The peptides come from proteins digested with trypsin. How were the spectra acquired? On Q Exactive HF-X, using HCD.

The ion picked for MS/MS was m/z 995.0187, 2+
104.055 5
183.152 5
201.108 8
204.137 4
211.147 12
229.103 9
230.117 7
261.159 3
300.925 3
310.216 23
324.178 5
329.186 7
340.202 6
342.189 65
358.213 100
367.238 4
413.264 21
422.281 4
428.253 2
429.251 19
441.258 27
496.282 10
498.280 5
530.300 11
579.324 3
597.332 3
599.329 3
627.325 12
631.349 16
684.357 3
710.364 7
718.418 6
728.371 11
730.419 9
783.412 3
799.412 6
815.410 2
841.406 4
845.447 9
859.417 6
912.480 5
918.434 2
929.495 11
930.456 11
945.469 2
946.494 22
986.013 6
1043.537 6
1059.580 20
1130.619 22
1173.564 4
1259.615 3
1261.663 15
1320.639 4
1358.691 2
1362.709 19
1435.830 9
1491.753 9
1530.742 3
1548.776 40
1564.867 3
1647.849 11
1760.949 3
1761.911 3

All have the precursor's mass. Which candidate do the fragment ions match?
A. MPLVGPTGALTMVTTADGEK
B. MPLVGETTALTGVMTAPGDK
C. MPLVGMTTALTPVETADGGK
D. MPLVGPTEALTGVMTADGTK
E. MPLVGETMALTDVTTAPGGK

E, that is, MPLVGETMALTDVTTAPGGK. For the b and y ions, the match counts are 8 for A, 12 for B, 10 for C, 8 for D and 28 for E.

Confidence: 99%
Peak identities:
  104.055 M immonium
  183.152 internal-PL-CO
  201.108 a2
  204.137 y2
  211.147 internal-PL
  229.103 b2
  261.159 y3
  310.216 internal-PLV
  324.178 b3-H2O
  340.202 y4-H2O
  342.189 b3
  358.213 y4
  367.238 internal-PLVG
  413.264 a4
  429.251 y5
  441.258 b4
  496.282 internal-PLVGE
  498.280 b5
  530.300 y6
  597.332 internal-PLVGET
  599.329 a6
  627.325 b6
  631.349 y7
  710.364 b7-H2O
  728.371 b7
  730.419 y8
  841.406 b8-H2O
  845.447 y9
  859.417 b8
  929.495 y19²⁺
  930.456 b9
  946.494 y10
  986.013 p-H2O²⁺
  1043.537 b10
  1059.580 y11
  1130.619 y12
  1259.615 b12
  1261.663 y13
  1358.691 b13
  1362.709 y14
  1491.753 y15
  1548.776 y16
  1647.849 y17